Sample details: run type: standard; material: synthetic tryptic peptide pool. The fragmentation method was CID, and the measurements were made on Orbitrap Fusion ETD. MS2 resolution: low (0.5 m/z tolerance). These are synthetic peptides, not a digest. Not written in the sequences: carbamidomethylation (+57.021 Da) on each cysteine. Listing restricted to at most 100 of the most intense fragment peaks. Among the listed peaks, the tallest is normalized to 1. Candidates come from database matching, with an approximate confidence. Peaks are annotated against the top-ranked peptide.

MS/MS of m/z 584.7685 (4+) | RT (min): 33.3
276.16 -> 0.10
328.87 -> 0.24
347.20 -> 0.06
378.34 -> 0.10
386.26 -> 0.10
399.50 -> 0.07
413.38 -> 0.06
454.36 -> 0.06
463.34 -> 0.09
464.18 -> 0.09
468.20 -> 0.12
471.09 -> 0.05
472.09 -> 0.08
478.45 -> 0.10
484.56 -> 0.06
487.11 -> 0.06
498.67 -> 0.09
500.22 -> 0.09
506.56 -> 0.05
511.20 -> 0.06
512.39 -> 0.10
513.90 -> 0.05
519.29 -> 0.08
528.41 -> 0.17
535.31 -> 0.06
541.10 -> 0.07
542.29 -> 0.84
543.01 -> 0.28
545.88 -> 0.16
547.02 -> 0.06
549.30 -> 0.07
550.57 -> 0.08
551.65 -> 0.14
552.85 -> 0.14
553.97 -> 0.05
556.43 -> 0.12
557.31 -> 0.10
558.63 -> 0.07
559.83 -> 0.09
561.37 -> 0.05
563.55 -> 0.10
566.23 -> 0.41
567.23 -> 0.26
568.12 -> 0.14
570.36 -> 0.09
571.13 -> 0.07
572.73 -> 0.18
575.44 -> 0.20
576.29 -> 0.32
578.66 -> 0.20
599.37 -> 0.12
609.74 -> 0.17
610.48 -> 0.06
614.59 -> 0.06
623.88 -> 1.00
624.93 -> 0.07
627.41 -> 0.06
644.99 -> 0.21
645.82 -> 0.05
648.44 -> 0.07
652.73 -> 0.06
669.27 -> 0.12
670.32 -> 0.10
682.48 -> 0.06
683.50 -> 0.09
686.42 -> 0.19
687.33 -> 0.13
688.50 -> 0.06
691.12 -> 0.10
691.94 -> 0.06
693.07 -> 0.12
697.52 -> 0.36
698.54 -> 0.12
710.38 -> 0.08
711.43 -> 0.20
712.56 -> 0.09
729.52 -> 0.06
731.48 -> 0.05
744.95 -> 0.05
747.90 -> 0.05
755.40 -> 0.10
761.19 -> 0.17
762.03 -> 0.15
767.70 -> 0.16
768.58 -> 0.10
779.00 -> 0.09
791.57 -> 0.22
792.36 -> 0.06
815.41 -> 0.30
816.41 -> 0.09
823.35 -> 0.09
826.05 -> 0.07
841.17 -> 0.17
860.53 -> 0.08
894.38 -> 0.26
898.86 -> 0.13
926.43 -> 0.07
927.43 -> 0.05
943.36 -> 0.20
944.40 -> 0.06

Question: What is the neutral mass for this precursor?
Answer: 2335.045 Da, from (m/z − 1.00728) × 4.

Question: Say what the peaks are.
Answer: 468.20 [y4]; 599.37 [y5]; 686.42 [y6]; 815.41 [y7]; 943.36 [y8]; 545.88 [y9(2+)]; 627.41 [y10(2+)]; 791.57 [y13(2+)]; 841.17 [y14(2+)]; 541.10 [b4]; 328.87 [b5(2+)]; 755.40 [b6]; 378.34 [b6(2+)]; 478.45 [b8(2+)]; 542.29 [b9(2+)]; 697.52 [b11(2+)]; 623.88 [b10(2+) or b15(3+)]; 816.41 [y7+i]; 944.40 [y8+i]

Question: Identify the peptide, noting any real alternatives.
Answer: HEHHDVAEQYFQESMAHLK
Chance of being right: 99%

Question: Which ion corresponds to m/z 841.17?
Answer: The peak at m/z 841.17 belongs to y14(2+), i.e. the last 14 residues (VAEQYFQESMAHLK), charge 2+.

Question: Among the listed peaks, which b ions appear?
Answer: b4, b5, b6, b8, b9 and b11.

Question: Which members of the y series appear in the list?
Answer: y4, y5, y6, y7, y8, y9, y10, y13 and y14.